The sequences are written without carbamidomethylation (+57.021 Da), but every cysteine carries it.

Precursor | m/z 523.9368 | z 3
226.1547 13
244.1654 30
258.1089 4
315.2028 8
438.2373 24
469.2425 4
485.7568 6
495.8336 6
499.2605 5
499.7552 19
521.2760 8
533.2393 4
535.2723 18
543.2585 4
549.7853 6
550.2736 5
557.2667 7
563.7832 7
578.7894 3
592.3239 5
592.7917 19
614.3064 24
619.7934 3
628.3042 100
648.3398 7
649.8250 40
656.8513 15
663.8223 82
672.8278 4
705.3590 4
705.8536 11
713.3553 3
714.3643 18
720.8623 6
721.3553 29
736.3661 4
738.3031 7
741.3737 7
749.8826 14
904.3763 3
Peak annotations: 244.1654 = y2; 315.2028 = y3; 592.3239 = y10++; 656.8513 = y11++; 438.2373 = y11+++; 714.3643 = y12++; 749.8826 = y13++; 258.1089 = b3; 499.2605 = b9++; 563.7832 = b10++; 628.3042 = b11++; 663.8223 = b12++; 226.1547 = y2-H2O; 648.3398 = y11-NH3++; 705.3590 = y12-H2O++; 705.8536 = y12-NH3++; 741.3737 = y13-NH3++; 619.7934 = b11-NH3++
Match: AADERLQGREEAPK (high, 99%)
Calculated mass: 1568.7907 Da
Intensity explained: 61%
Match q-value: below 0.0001
Source protein: Glutamyl-tRNA(Gln) amidotransferase subunit A (gatA, Q5LP80)
Residues: 57-70
Organism: Ruegeria pomeroyi

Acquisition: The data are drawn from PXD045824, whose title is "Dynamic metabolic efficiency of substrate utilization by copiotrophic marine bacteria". Species listed for the study: Alteromonas macleodii and Ruegeria pomeroyi DSS-3. Sample conditions: strain: DSS-3; material: cells; medium: glucose + acetate. The enzyme used for digestion was trypsin. Run on Orbitrap Fusion.